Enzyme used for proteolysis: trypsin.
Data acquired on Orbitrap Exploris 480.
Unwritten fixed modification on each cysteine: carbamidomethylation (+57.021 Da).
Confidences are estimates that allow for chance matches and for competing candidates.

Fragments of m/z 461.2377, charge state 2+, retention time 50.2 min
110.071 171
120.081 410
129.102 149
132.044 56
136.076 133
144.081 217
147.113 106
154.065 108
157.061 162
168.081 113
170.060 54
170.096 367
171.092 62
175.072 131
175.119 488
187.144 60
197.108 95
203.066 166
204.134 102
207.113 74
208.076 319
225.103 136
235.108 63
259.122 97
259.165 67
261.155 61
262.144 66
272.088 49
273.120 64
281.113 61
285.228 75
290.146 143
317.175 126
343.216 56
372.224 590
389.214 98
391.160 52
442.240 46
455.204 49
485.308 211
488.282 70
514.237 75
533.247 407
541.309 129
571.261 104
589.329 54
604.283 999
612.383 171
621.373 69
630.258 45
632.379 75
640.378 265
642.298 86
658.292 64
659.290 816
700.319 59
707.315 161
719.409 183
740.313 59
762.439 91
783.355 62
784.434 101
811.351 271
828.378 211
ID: SDSFLPAGK (0.99)
Modified residues: none
Molecular formula: C41H64N10O14
Theoretical neutral mass: 920.4603 Da
Explained intensity: 21%
Backbone bonds with an ion: 6 of 8
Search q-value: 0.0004
Observed mass: 920.461 Da
Peaks accounted for: 147.113 -> y1, 204.134 -> y2, 372.224 -> y4, 485.308 -> y5, 632.379 -> y6, 719.409 -> y7, 203.066 -> b2, 129.102 -> y1-18, 272.088 -> b3-18, 175.072 -> a2, 120.081 -> immonium F